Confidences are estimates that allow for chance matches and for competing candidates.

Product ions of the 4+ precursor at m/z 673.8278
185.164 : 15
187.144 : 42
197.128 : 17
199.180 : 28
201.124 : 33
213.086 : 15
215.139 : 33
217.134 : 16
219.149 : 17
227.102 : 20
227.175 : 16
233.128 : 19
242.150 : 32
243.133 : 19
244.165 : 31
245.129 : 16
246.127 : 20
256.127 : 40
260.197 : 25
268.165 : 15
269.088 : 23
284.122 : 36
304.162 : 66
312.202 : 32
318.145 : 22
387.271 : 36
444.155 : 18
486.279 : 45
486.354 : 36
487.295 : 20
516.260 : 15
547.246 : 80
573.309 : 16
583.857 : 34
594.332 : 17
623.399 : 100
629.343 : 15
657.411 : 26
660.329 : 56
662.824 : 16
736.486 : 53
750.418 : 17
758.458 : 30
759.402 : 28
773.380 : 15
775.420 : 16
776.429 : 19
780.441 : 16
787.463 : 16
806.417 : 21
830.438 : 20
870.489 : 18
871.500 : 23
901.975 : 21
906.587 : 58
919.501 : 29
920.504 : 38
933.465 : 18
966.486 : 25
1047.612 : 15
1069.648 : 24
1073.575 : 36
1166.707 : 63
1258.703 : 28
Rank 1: [+57.0215]-PEC[+57.0215]WDGEHDIETPYGLLHVVIR [0.30]; PE[+57.0215]C[+57.0215]WDGEHDIETPYGLLHVVIR [0.05]
Positional isomers that this scan does not fully resolve.
Peak labels, assuming the first: 387.27: y(3) | 623.40: y(5) | 312.20: y(5)++ | 736.49: y(6) | 906.59: y(8) | 1069.65: y(9) | 1166.71: y(10) | 583.86: y(10)++ | 284.12: b(2) | 444.16: b(3) | 256.13: a(2) | 318.15: internal PYG

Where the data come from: Organism of origin: Mus musculus. Recorded for this sample: genotype: wild type. Proteolysis was carried out with trypsin. MS instrument: Q Exactive Plus | fragmentation: HCD.